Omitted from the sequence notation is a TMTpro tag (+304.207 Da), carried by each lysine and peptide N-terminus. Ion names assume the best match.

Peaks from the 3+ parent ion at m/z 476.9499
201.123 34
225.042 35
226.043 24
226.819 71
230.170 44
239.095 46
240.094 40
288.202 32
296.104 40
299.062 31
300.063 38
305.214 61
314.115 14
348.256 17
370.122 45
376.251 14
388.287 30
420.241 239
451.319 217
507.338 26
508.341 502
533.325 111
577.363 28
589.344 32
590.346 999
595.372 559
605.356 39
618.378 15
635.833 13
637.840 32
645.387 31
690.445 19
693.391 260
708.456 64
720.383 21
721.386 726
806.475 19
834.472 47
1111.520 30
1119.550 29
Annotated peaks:
y1	451.319
y2	508.341
y3	595.372
y4	708.456
b1	420.241
b2	533.325
b3	590.346
b4	721.386
b5	834.472
y3-H2O	577.363
y4-H2O	690.445
a4	693.391
a5	806.475
internal LS	201.123
cleaved tag	305.214
Candidate: DIGMLSGK (prob. 99%)
Modifications: only the fixed ones; Formula: C50[13C]14H111N11[15N]4O18S; Theoretical neutral mass: 1427.8303 Da; Intensity explained: 83%; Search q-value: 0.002; Measured neutral mass: 1427.828 Da; Order not shown by the fragments: none

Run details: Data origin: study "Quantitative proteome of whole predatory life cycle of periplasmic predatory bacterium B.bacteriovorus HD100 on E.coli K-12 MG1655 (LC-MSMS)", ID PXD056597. The biological material was derived from Bdellovibrio bacteriovorus HD100. The sample: strain: HD100 and K-12 MG1655; material: cell pellet; genotype: wild type; medium: Ca/HEPES buffer. The sample was digested using trypsin. What were the spectra measured on? Orbitrap Fusion Lumos.